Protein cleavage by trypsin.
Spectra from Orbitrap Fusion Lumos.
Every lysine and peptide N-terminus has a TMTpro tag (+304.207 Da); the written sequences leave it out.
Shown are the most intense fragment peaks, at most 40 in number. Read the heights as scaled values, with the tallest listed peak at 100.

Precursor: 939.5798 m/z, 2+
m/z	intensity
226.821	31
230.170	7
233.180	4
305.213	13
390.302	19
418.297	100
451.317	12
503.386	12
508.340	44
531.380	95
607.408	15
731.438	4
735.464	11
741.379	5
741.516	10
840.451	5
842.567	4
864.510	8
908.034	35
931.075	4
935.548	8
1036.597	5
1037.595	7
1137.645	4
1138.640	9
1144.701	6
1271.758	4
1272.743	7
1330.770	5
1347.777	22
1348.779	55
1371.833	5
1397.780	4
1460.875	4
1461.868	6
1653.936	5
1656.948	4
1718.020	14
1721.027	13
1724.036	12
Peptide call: LIPLTTAEQVGK
Confidence in the match: secure
Calculated monoisotopic mass: 1877.1483 Da | Intensity explained: 63% | Cleavages seen: 10 of 11 | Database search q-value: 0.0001 | Measured neutral mass: 1877.145 Da | Order not fixed by the main ion series: P3-L4
Labelled peaks: 451.317 (y1) | 508.340 (y2) | 607.408 (y3) | 735.464 (y4) | 864.510 (y5) | 935.548 (y6) | 1036.597 (y7) | 1137.645 (y8) | 1347.777 (y10) | 1460.875 (y11) | 418.297 (b1) | 531.380 (b2) | 741.516 (b4) | 842.567 (b5) | 1271.758 (b9) | 390.302 (a1) | 503.386 (a2) | 931.075 (precursor-NH3 2+) | 305.213 (whole tag) | 1461.868 (y11 isotope)